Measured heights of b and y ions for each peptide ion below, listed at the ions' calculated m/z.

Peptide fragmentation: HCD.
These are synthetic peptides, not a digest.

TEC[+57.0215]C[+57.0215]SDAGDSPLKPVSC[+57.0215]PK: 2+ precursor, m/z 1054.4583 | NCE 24
244.166[301] y2
491.228[234] y4
687.349[1000] y6
753.218[245] b6
824.255[148] b7
859.398[165] y16^2
939.413[727] y17^2
996.303[417] b9
1025.581[372] y9
1112.613[657] y10
1284.662[169] y12
1355.699[294] y13
1421.567[242] b13
1864.751[112] b17

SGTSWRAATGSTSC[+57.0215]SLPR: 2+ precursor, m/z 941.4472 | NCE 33
175.119[746] y1
272.172[791] y2
472.288[201] y4
632.318[175] y5
675.321[336] b6
719.350[222] y6
775.381[216] y14^2
817.395[237] b8
818.897[223] y15^2
820.398[222] y7
869.420[239] y16^2
918.443[172] b9
964.452[673] y9
1065.499[619] y10
1136.536[824] y11
1163.544[173] b12
1207.574[1000] y12
1250.576[151] b13
1497.639[241] b15
1610.723[360] b16

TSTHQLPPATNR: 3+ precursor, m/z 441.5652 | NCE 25
175.119[32] y1
189.087[24] b2
278.130[29] b5^2
279.653[97] y5^2
289.162[9] y2
328.180[696] y6^2
334.672[85] b6^2
383.198[175] b7^2
390.210[167] y3
427.194[23] b4
431.725[29] b8^2
461.247[178] y4
517.281[23] y9^2
555.252[175] b5
558.299[1000] y5
611.320[21] y11^2
655.352[302] y6
668.336[484] b6
765.389[10] b7

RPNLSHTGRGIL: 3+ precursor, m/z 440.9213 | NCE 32
132.102[116] y1
254.161[37] b2
284.664[17] b5^2
353.193[119] b6^2
368.204[393] b3
377.222[179] y7^2
403.717[58] b7^2
420.738[41] y8^2
432.228[11] b8^2
458.309[15] y4
477.280[9] y9^2
481.288[253] b4
510.278[15] b9^2
515.330[345] y5
534.301[11] y10^2
538.789[64] b10^2
568.320[658] b5
582.828[60] y11^2
595.331[77] b11^2
616.378[1000] y6
705.379[50] b6
753.437[246] y7
840.469[88] y8
953.553[14] y9
1067.596[18] y10
1164.648[12] y11

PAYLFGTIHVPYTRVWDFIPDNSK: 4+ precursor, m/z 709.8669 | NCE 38
147.113[197] y1
169.097[677] b2
234.145[259] y2
332.160[437] b3
348.188[385] y3
445.245[148] b4
463.215[68] y4
500.766[131] b9^2
560.267[1000] y5
561.267[268] y9^2
592.313[70] b5
649.334[46] b6
673.352[70] y6
739.375[30] y12^2
750.382[76] b7
798.074[15] y20^3
820.420[83] y7
820.907[19] y13^2
863.466[37] b8
869.433[293] y14^2
918.968[49] y15^2
935.447[21] y8
987.497[35] y16^2
1000.525[37] b9
1737.859[72] y14

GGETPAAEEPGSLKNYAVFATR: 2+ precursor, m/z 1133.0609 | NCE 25
175.119[40] y1
244.093[47] b3
276.167[46] y2
345.140[96] b4
347.204[64] y3
442.193[31] b5
494.272[168] y4
513.230[77] b6
584.267[195] b7
593.341[65] y5
664.378[83] y6
712.388[90] y13^2
713.310[221] b8
776.910[71] y14^2
827.441[55] y7
841.431[43] y15^2
842.353[535] b9
876.949[119] y16^2
941.484[119] y8
960.994[901] y18^2
1011.518[242] y19^2
1069.579[96] y9
1076.039[49] y20^2
1182.663[75] y10
1196.543[51] b13
1269.695[37] y11
1324.638[43] b14
1326.716[62] y12
1423.769[1000] y13
1552.812[237] y14
1601.744[39] b16
1681.854[138] y15
1752.891[57] y16
1920.981[55] y18

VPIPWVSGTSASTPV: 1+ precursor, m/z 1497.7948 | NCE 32
197.128[517] b2
215.139[598] y2
407.265[546] b4
593.345[1000] b5
692.413[924] b6
1095.583[367] b11
1188.589[411] y12

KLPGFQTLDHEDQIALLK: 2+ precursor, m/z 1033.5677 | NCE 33
147.113[315] y1
242.186[134] b2
260.197[353] y2
373.281[280] y3
444.318[363] y4
685.461[89] y6
755.370[283] b13^2
800.488[139] y7
811.912[181] b14^2
847.431[264] b15^2
903.973[205] b16^2
912.978[1000] y16^2
929.530[108] y8
960.515[104] b17^2
969.520[187] y17^2
1000.546[82] b9
1066.589[242] y9
1181.616[199] y10
1294.700[122] y11
1381.675[219] b12
1395.748[135] y12
1622.817[73] b14
1824.949[81] y16

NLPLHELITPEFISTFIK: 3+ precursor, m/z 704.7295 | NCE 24
147.113[44] y1
228.134[163] b2
260.197[17] y2
409.232[31] b7^2
428.252[25] y7^2
465.774[22] b8^2
508.313[25] y4
516.298[122] b9^2
541.300[1000] y9^2
591.824[226] y10^2
595.345[148] y5
702.880[16] b12^2
708.429[115] y6
817.457[149] b7
837.959[23] y14^2
855.497[196] y7
930.541[281] b8
943.027[261] y16^2
984.540[95] y8
1031.588[299] b9
1081.593[540] y9
1182.641[122] y10
1257.684[26] b11
1295.725[27] y11

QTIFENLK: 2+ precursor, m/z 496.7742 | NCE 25
147.113[128] y1
230.114[154] b2
260.197[68] y2
325.679[128] y5^2
343.198[25] b3
374.240[216] y3
382.221[232] y6^2
432.745[10] y7^2
490.266[4] b4
503.282[586] y4
619.309[2] b5
650.351[1000] y5
733.352[3] b6
763.435[342] y6
864.483[62] y7

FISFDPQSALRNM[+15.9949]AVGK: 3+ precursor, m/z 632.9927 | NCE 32
147.113[82] y1
204.134[252] y2
261.160[250] b2
303.203[89] y3
348.192[57] b3
374.240[43] y4
521.275[13] y5
531.790[10] y10^2
595.819[19] y11^2
610.287[15] b5
644.346[1000] y12^2
701.859[174] y13^2
775.393[111] y14^2
791.419[32] y7
797.888[5] b14^2
818.909[775] y15^2
847.422[8] b15^2
875.451[55] y16^2
904.503[31] y8
975.540[25] y9
1062.572[52] y10
1190.631[6] y11
1287.684[32] y12
1402.711[10] y13